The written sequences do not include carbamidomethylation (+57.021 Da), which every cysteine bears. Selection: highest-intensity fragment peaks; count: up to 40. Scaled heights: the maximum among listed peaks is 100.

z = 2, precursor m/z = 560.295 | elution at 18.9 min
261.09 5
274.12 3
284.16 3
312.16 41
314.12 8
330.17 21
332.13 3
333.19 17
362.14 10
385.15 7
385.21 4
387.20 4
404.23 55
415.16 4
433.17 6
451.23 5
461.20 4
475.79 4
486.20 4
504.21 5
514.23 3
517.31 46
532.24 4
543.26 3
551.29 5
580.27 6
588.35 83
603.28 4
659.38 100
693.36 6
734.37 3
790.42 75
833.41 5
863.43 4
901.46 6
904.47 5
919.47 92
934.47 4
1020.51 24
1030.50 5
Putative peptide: VTEMAAIASAR
Match confidence: 99%
Mods: none | Theoretical neutral mass: 1118.5754 Da | Share of listed intensity explained: 89% | Bonds covered: 8 of 10 | Protein: Fructose-1,6-bisphosphatase (glpX, Q1D3Z7) | Protein positions: 12-22 | Taxon: Myxococcus xanthus | Measured neutral mass: 1118.575 Da
Assignments: 261.09 -> EM internal | 274.12 -> MAA internal | 312.16 -> b3-H2O | 314.12 -> EMA-H2O internal | 330.17 -> b3 | 332.13 -> EMA internal | 333.19 -> y3 | 362.14 -> TEM internal | 387.20 -> MAAI internal | 404.23 -> y4 | 451.23 -> y9-H2O²⁺ | 461.20 -> b4 | 514.23 -> b5-H2O | 517.31 -> y5 | 532.24 -> b5 | 551.29 -> parent-H2O²⁺ | 588.35 -> y6 | 603.28 -> b6 | 659.38 -> y7 | 790.42 -> y8 | 901.46 -> y9-H2O | 919.47 -> y9 | 1020.51 -> y10

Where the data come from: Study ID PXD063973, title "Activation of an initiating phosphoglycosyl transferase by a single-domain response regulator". The sample was sourced from Myxococcus xanthus DK 1622. Recorded for this sample: strain: DK1622 background; material: cells. Protease for the digest: trypsin. Tandem mass spectra were obtained on Orbitrap Exploris 480 by means of HCD fragmentation.